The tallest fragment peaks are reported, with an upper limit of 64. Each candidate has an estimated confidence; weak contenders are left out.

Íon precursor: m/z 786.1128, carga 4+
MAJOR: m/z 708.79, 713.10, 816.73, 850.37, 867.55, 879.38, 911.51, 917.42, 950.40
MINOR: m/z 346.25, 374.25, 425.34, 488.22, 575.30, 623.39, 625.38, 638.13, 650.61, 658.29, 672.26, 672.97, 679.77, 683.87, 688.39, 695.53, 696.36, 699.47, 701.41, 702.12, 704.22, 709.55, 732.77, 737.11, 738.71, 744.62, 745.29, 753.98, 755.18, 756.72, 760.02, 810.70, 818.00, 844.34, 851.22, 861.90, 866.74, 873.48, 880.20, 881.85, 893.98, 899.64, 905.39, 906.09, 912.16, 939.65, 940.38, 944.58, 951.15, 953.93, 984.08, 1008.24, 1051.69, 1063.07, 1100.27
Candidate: EYVNSTSEESHDEDEIRPVQQQDLHR picked at isotope +1
Match confidence: 85%
Other candidates: nothing close
Modifications: none
Chemical formula: C129H198N40O52
Intensity explained: 60%
Backbone bonds with an ion: 8 of 25
Source protein: Outer mitochondrial transmembrane helix translocase (ATAD1, Q8NBU5)
Location: 313-338
Measured neutral mass: 3140.422 Da (M+1 peak)
Residues whose order the peaks leave open: E1-Y2, S7-S10, D12-D14, E15-R26
Ions assigned: 917.42 y23^3, 879.38 y22^3, 850.37 y21^3, 816.73 y20^3, 950.40 y24^3, 867.55 b15-H2O^2, 760.02 y12^2, 575.30 b5-H2O, 1008.24 y16^2, 374.25 b3-H2O, 939.65 y15^2

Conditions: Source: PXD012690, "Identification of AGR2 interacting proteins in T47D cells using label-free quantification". The analysed material came from Homo sapiens. Sample details: strain: T47D; material: cell lysate pull-down eluate; medium: DMEM high glucose with 10% fetal bovine serum. Cleaved with trypsin. The fragmentation method was CID, and the measurements were made on LTQ Orbitrap Velos. The fragment scans are low resolution (about ±0.5 m/z).